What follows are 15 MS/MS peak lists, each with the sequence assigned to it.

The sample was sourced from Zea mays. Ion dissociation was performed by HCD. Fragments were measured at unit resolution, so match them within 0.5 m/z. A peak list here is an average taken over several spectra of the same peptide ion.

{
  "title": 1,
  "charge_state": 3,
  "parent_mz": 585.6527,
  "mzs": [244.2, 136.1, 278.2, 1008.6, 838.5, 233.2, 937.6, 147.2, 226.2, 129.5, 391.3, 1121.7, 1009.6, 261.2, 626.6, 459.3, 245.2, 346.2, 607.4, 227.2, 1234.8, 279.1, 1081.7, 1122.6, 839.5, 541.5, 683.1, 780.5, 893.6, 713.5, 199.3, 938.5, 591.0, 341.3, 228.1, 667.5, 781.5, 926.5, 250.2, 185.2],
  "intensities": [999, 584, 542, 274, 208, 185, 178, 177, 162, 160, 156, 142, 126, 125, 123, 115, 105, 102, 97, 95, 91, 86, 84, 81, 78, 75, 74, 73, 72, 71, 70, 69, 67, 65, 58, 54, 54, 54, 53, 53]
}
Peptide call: YNLLAVGSSHGALIDPK (prob. 0.99)
Annotation:
147.2,y(1)
244.2,y(2)
937.6,y(9)
1081.7,y(11)
591.0,y(12)++
626.6,y(13)++
683.1,y(14)++
278.2,b(2)
391.3,b(3)
226.2,y(2)-H2O
341.3,y(3)-H2O
1234.8,y(13)-NH3
261.2,b(2)-NH3
250.2,a(2)
136.1,imm. Y
938.5,y(9) 13C

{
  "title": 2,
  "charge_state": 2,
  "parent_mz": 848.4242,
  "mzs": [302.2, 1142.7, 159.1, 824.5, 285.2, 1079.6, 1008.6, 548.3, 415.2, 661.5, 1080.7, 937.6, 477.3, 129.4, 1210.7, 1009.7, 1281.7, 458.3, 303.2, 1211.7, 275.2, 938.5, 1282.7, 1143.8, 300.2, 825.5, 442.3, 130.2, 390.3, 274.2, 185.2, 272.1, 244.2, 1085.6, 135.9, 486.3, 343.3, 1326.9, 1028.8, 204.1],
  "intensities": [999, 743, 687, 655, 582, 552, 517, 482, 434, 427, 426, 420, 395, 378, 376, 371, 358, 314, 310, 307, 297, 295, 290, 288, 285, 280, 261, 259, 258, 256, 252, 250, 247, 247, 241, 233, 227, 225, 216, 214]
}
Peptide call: WDIAMAALYLASDAGK (prob. 0.99)
Annotation:
204.1,y(2)
275.2,y(3)
390.3,y(4)
477.3,y(5)
548.3,y(6)
661.5,y(7)
824.5,y(8)
937.6,y(9)
1008.6,y(10)
1079.6,y(11)
1210.7,y(12)
1281.7,y(13)
302.2,b(2)
415.2,b(3)
486.3,b(4)
274.2,a(2)
458.3,a(4)
825.5,y(8) 13C
938.5,y(9) 13C
1009.7,y(10) 13C
1080.7,y(11) 13C
1211.7,y(12) 13C
1282.7,y(13) 13C

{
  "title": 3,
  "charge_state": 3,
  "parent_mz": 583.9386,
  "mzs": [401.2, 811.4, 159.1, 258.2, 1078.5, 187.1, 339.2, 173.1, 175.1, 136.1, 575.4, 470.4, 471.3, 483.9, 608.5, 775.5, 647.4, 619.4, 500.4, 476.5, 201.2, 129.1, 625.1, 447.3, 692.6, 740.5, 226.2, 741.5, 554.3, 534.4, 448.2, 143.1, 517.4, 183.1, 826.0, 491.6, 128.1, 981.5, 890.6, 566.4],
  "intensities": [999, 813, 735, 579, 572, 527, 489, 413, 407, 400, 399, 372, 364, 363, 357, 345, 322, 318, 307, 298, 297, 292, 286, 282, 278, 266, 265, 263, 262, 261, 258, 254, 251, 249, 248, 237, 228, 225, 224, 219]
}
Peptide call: VTYNGHGMNEFVPER (prob. 0.99)
Annotation:
175.1,y(1)
401.2,y(3)
500.4,y(4)
647.4,y(5)
890.6,y(7)
1078.5,y(9)
608.5,y(10)++
775.5,y(13)++
826.0,y(14)++
201.2,b(2)
183.1,b(2)-H2O
173.1,a(2)
517.4,b(5)-H2O or y(13)+++
136.1,imm. Y

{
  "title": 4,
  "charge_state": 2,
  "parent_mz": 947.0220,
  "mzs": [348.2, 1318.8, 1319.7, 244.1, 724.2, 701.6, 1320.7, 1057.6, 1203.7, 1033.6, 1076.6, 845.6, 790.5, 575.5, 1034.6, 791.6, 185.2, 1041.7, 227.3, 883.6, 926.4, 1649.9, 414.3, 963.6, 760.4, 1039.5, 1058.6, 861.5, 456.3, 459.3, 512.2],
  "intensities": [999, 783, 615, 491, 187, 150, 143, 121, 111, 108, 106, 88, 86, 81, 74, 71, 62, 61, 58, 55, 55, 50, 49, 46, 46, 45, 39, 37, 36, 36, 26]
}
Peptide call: YLAVKPSTPYDTTVLPK (prob. 0.90)
From protein: Glucose-6-phosphate isomerase, cytosolic (PHI1, P49105)
Annotation:
244.1,y(2)
456.3,y(4)
1033.6,y(9)
1318.8,y(12)
724.2,y(13)++
348.2,b(3)
575.5,b(5)
1649.9,b(15)
227.3,y(2)-NH3
1203.7,y(11)-H2O
1034.6,y(9) 13C
1319.7,y(12) 13C

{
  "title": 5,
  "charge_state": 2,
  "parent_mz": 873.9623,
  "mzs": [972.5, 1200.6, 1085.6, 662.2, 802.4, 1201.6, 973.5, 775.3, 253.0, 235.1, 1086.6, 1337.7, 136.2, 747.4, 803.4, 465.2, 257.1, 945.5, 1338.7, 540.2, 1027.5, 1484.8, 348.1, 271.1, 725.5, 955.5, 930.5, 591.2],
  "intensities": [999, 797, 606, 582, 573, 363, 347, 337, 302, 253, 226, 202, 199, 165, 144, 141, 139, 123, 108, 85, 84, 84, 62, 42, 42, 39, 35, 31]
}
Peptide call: VYFHDIVAGTSPTAIR (prob. 0.90)
Annotation:
802.4,y(8)
972.5,y(10)
1085.6,y(11)
1200.6,y(12)
1337.7,y(13)
1484.8,y(14)
662.2,b(5)
775.3,b(6)
945.5,b(8)
271.1,y(2)-NH3
540.2,y(5)-NH3
955.5,y(10)-NH3
235.1,a(2)
747.4,a(6)
136.2,imm. Y
803.4,y(8) 13C
973.5,y(10) 13C
1086.6,y(11) 13C
1201.6,y(12) 13C
1338.7,y(13) 13C

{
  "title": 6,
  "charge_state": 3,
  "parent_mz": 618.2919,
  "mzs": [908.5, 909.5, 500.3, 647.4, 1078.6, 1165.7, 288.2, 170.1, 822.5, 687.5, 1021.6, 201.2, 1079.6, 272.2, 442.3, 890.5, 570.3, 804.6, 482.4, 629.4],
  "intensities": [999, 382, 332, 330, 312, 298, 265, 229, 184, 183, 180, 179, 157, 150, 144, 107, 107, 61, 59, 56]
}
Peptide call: WWDVTSGLSSSFSTHR (prob. 0.90)
Annotation:
500.3,y(4)
647.4,y(5)
908.5,y(8)
1021.6,y(9)
1078.6,y(10)
1165.7,y(11)
482.4,y(4)-H2O
629.4,y(5)-H2O
890.5,y(8)-H2O
570.3,b(4)-NH3
909.5,y(8) 13C
1079.6,y(10) 13C

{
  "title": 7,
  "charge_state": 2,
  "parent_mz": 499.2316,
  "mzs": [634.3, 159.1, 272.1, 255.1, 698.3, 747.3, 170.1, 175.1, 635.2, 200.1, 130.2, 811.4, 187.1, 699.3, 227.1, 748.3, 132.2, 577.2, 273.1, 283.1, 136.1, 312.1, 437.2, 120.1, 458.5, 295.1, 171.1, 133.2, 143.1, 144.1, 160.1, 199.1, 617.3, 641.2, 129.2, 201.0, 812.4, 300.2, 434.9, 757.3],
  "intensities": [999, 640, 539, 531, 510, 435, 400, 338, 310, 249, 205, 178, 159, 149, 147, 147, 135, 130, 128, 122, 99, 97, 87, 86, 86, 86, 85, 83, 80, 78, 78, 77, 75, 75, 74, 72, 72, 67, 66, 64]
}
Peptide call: WLGGM(+15.99)FDR (prob. 0.99)
Annotation:
175.1,y(1)
437.2,y(3)
641.2,y(5)
698.3,y(6)
811.4,y(7)
300.2,b(2)
272.1,a(2)
120.1,imm. F
699.3,y(6) 13C
812.4,y(7) 13C

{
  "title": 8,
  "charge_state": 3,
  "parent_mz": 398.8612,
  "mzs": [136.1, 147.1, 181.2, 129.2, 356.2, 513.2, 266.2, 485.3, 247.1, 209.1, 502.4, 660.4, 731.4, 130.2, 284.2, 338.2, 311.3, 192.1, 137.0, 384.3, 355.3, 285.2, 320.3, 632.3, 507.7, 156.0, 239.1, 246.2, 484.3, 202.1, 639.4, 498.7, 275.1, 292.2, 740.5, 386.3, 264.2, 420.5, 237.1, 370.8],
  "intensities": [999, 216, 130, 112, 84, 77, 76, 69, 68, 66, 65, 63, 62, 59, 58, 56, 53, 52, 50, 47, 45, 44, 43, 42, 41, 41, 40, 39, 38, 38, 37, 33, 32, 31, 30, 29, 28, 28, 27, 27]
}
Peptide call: YQYTHFAHK (prob. 0.99)
Annotation:
147.1,y(1)
284.2,y(2)
355.3,y(3)
502.4,y(4)
639.4,y(5)
320.3,y(5)++
740.5,y(6)
370.8,y(6)++
292.2,b(2)
129.2,y(1)-H2O
275.1,b(2)-NH3
264.2,a(2)
136.1,imm. Y

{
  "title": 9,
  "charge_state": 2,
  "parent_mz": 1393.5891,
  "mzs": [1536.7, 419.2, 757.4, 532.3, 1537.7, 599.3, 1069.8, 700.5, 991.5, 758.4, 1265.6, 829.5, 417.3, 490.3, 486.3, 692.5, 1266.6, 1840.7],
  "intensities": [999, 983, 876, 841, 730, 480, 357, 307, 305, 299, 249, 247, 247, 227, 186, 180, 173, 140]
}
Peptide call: YWSLVAPESGC(+57.02)PSSC(+57.02)NYAGTYSDSK (prob. 0.90)
Annotation:
599.3,y(5)
700.5,y(6)
757.4,y(7)
991.5,y(9)
1265.6,y(11)
1536.7,y(14)
1840.7,y(17)
1069.8,y(20)++
419.2,b(3)-H2O
532.3,b(4)-H2O
692.5,a(6)
758.4,y(7) 13C
1266.6,y(11) 13C
1537.7,y(14) 13C

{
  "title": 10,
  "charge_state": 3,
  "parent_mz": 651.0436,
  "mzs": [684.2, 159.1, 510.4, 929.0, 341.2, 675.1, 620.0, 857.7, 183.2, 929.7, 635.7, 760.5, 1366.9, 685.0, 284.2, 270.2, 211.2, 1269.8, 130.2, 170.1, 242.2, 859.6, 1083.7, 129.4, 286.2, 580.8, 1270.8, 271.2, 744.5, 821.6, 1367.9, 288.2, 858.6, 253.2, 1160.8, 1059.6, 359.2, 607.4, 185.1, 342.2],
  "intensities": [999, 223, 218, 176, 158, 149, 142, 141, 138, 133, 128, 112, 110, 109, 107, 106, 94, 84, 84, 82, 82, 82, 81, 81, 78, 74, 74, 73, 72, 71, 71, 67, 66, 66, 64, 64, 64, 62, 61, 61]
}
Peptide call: WTALIPPITVVHLPEHK (prob. 0.99)
Annotation:
284.2,y(2)
510.4,y(4)
760.5,y(6)
859.6,y(7)
1059.6,y(9)
1269.8,y(11)
635.7,y(11)++
1366.9,y(12)
684.2,y(12)++
288.2,b(2)
359.2,b(3)
130.2,y(1)-NH3
675.1,y(12)-H2O++
270.2,b(2)-H2O
341.2,b(3)-H2O
159.1,imm. W
1270.8,y(11) 13C
1367.9,y(12) 13C

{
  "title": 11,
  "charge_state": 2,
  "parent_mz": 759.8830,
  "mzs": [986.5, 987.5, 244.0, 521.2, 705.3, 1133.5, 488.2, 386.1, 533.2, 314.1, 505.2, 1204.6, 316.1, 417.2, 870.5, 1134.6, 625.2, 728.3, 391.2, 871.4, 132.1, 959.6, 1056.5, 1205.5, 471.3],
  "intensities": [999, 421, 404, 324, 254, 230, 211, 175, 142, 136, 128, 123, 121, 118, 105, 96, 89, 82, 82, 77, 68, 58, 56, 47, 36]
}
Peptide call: WGAAFPAIAISGDDK (prob. 0.90)
Annotation:
521.2,y(5)
705.3,y(7)
986.5,y(10)
1133.5,y(11)
1204.6,y(12)
244.0,b(2)
386.1,b(4)
533.2,b(5)
417.2,y(4)-NH3
505.2,a(5)
987.5,y(10) 13C
1134.6,y(11) 13C
1205.5,y(12) 13C

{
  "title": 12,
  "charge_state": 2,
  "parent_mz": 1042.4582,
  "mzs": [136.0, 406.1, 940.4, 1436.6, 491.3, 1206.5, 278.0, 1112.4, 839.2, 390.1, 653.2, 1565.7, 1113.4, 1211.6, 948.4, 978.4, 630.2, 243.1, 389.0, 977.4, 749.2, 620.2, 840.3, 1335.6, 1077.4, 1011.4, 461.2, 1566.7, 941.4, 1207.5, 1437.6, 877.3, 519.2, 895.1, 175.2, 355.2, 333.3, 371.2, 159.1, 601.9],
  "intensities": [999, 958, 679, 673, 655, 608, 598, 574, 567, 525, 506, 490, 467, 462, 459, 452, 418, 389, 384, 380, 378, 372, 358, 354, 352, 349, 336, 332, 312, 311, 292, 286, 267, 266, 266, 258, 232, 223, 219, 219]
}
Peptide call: YNQLETQ(+0.98)EEAQEETGWK (prob. 0.99)
Annotation:
333.3,y(2)
390.1,y(3)
491.3,y(4)
620.2,y(5)
877.3,y(7)
948.4,y(8)
1077.4,y(9)
1206.5,y(10)
1335.6,y(11)
1436.6,y(12)
1565.7,y(13)
278.0,b(2)
406.1,b(3)
519.2,b(4)
895.1,y(15)-H2O++
389.0,b(3)-NH3
630.2,b(5)-H2O
749.2,y(6) or b(6)
159.1,imm. W
1437.6,y(12) 13C
1566.7,y(13) 13C

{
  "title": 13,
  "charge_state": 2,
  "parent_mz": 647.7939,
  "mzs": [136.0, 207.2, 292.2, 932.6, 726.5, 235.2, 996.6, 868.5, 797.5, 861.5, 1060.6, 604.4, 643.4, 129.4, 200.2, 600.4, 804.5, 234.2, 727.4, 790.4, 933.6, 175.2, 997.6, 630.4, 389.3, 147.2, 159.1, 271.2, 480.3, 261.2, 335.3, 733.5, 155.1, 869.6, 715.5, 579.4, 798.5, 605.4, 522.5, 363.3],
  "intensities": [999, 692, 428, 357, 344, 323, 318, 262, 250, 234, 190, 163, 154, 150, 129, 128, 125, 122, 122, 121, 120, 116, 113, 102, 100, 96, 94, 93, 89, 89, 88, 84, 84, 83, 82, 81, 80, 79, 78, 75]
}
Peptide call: YAGAAAM(+15.99)YM(+15.99)VSK (prob. 0.99)
Annotation:
147.2,y(1)
234.2,y(2)
480.3,y(4)
643.4,y(5)
790.4,y(6)
861.5,y(7)
932.6,y(8)
1060.6,y(10)
235.2,b(2)
292.2,b(3)
363.3,b(4)
797.5,b(8)-H2O
207.2,a(2)
335.3,a(4)
798.5,b(8)-H2O 13C
933.6,y(8) 13C

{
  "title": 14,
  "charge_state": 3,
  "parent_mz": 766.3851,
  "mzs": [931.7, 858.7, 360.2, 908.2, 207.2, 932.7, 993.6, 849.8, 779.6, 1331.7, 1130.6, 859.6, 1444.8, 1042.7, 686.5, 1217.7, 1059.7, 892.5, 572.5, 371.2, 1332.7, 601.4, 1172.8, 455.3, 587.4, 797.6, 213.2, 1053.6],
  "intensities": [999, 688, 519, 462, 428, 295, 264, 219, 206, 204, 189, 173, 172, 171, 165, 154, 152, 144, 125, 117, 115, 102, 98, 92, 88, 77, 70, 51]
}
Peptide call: YATFVSAILNSHTNDSSQLTK (prob. 0.90)
Annotation:
892.5,y(8)
993.6,y(9)
1130.6,y(10)
1217.7,y(11)
1331.7,y(12)
1444.8,y(13)
779.6,y(14)++
858.7,y(16)++
908.2,y(17)++
849.8,y(16)-H2O++
207.2,a(2)
455.3,a(4)
1332.7,y(12) 13C

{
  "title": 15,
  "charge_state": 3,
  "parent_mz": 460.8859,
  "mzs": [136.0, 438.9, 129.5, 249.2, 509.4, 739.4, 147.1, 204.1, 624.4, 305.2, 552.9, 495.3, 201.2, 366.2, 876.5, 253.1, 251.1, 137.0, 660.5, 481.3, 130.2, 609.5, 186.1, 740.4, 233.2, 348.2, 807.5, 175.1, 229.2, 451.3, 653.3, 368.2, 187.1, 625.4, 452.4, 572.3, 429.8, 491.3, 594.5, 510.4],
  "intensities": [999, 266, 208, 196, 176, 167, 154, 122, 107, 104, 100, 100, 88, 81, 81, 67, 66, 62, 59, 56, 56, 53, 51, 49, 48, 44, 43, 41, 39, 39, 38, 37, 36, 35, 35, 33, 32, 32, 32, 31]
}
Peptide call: YLDLHDN(+0.98)GFTGK (prob. 0.99)
Annotation:
147.1,y(1)
204.1,y(2)
305.2,y(3)
509.4,y(5)
624.4,y(6)
739.4,y(7)
876.5,y(8)
438.9,y(8)++
495.3,y(9)++
552.9,y(10)++
186.1,y(2)-H2O
491.3,y(5)-H2O
429.8,y(8)-H2O++
249.2,a(2)
136.0,imm. Y
510.4,y(5) 13C
625.4,y(6) 13C
740.4,y(7) 13C